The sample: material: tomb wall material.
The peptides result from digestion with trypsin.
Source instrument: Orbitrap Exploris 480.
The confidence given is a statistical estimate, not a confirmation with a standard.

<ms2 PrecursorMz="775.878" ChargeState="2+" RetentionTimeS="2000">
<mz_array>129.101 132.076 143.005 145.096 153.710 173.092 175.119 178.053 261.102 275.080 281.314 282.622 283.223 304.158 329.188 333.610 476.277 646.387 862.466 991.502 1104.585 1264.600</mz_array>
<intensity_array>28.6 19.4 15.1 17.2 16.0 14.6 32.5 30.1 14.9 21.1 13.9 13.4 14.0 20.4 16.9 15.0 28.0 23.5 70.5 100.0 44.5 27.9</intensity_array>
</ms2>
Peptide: ATNC(+57.02)LESEGITTVR (prob. 99%)
Modifications: carbamidomethylation on C4 | Elemental formula: C62H107N19O25S | Observed mass: 1549.741 Da | Stretches of unproven order: A1-T2, S7-E8, G9-I10, T11-V13
Matched peaks: 175.119 (y1); 476.277 (y4); 646.387 (y6); 862.466 (y8); 991.502 (y9); 1104.585 (y10); 1264.600 (y11); 173.092 (b2); 145.096 (a2); 275.080 (internal NC(+57.02))